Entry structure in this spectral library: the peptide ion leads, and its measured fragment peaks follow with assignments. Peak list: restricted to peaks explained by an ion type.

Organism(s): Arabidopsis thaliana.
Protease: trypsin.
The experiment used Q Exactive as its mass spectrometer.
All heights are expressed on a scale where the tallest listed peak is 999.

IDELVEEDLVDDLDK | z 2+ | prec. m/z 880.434
471.249 | 115 [b4] / 490.255 | 68 [y4] / 605.280 | 159 [y5] / 699.355 | 38 [b6] /
704.350 | 106 [y6] / 817.440 | 76 [y7] / 932.463 | 154 [y8] / 1061.508 | 292 [y9] /
1172.535 | 134 [y10-H2O] / 1190.549 | 999 [y10] / 1289.618 | 694 [y11] / 1402.701 | 204 [y12]
Reliability: almost certain, 99%